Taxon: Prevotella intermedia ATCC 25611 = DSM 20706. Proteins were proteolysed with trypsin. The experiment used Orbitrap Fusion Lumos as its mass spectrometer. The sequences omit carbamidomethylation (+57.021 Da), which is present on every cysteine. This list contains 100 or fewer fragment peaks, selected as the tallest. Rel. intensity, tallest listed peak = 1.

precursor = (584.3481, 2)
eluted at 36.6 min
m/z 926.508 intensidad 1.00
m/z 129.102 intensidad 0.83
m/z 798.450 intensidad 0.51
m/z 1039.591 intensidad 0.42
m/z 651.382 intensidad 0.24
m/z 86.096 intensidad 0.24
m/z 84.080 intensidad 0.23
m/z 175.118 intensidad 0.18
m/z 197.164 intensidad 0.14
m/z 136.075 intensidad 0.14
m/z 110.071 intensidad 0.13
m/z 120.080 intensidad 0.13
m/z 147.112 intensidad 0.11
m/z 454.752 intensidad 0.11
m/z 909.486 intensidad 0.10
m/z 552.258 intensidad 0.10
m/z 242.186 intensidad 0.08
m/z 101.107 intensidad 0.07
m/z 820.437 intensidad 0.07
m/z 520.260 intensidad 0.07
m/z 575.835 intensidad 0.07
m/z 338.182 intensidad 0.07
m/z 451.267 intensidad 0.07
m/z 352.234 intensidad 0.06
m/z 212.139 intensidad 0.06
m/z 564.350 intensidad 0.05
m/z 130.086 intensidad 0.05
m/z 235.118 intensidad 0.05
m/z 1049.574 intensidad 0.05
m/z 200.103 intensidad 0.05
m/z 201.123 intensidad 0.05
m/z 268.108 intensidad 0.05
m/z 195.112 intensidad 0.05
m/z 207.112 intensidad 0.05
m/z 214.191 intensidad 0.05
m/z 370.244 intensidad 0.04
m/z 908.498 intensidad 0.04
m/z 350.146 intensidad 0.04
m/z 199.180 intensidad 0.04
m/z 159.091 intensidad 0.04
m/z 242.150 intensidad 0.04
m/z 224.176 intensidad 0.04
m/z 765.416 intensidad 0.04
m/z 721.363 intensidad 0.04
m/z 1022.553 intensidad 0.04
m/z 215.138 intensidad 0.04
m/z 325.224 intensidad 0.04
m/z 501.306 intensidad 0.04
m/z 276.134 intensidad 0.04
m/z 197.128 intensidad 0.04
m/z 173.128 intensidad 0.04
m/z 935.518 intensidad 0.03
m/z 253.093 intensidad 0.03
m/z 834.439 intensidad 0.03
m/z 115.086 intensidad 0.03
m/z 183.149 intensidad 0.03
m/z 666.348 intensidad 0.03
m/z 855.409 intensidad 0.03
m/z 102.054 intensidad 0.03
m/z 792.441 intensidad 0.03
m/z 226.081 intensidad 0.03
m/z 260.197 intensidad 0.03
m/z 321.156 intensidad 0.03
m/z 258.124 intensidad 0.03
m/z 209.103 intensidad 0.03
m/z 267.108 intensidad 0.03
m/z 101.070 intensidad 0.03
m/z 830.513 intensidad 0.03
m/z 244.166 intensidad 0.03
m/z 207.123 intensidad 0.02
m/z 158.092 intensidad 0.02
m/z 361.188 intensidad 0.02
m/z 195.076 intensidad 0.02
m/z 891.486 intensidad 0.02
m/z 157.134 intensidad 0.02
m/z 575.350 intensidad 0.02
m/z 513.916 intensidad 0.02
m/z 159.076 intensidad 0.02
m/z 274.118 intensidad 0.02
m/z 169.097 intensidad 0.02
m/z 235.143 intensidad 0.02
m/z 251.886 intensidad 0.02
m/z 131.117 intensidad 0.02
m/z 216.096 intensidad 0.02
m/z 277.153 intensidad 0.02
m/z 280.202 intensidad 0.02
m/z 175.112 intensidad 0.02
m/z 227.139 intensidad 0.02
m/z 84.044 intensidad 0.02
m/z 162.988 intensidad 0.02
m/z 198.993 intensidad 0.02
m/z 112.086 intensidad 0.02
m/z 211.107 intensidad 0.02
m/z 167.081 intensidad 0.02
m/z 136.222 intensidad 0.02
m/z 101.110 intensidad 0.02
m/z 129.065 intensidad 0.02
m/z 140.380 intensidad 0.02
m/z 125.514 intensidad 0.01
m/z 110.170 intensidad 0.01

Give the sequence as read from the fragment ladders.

The precursor is at m/z 584.3481, its charge is 2+, and its neutral mass is 1166.682 Da.

Beginning at water plus a proton (19.018), read the y ions from the C-terminus:
y1 175.118: +156.100 = R
y2 338.182: +163.064 = Y
y3 451.267: +113.085 = L/I
y4 564.350: +113.083 = L/I
y5 651.382: +87.032 = S
y6 798.450: +147.068 = F
y7 926.508: +128.058 = Q
y8 1039.591: +113.083 = L/I
Intact peptide (MH+) less the final y ion: 128.10 = K

b series (read from the N-terminus; start 1.007, a proton):
b2 242.186: +241.179 = a gap that could be K + L/I
b3 370.244: +128.058 = Q
b? 830.513: +460.269 = a gap, not read here
From the final b ion to the full peptide (MH+, water subtracted): 319.17 = a gap that could be R + Y

Matched peptide: KIQFSLIYR. Calculated mass: 1166.681 Da. The mass differences alone cannot distinguish L from I.

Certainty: 99%
Labelled peaks: 84.044: imm(Q-17), 84.080: imm(K-17), 86.096: imm(L/I), 101.070: imm(Q), 101.107: a1, 112.086: imm(R-17), 120.080: imm(F), 136.075: imm(Y), 158.092: y1-17, 173.128: int. SL-28, 175.118: y1, 201.123: int. SL, 214.191: a2, 224.176: b2-18, 242.150: int. IQ, 242.186: b2, 276.134: int. QF, 277.153: int. IY, 321.156: y2-17, 338.182: y2, 352.234: b3-18, 370.244: b3, 451.267: y3, 454.752: y7-18(2+), 564.350: y4, 575.835: p-17(2+), 651.382: y5, 798.450: y6, 830.513: b7, 908.498: y7-18, 909.486: y7-17, 926.508: y7, 1039.591: y8
Probably co-isolated: FSGLVEQVYK [z=2] - 147.112: y1, 666.348: y5, 765.416: y6, 935.518: y8, 1022.553: y9